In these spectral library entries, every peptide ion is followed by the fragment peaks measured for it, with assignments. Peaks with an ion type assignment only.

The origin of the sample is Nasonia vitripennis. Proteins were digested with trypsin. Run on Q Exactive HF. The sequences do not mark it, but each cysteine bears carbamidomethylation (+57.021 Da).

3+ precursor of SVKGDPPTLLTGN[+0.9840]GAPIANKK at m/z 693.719
(147.11,769) y1
(157.13,269) internal IA-CO
(159.11,281) a2
(185.13,116) internal IA
(226.12,282) internal GAP
(335.71,133) y6(2+)
(382.70,134) b8-H2O(2+)
(399.74,290) y8(2+)
(439.24,278) b9-H2O(2+)
(448.25,439) b9(2+)
(460.28,117) y4
(485.77,252) y10(2+)
(487.25,566) b5
(536.29,120) y11(2+)
(555.31,118) b11(2+)
(584.31,136) b6
(670.42,744) y6
(764.40,477) b8-H2O
(765.39,122) b8-NH3
(782.41,504) b8
(796.95,506) y16(2+)
(797.45,714) y16(2+) isotope
(798.48,545) y8
(895.49,959) b9
(913.50,330) y9
(970.53,914) y10
(1008.57,250) b10
(1071.58,999) y11
(1184.65,245) y12
Match confidence: 0.99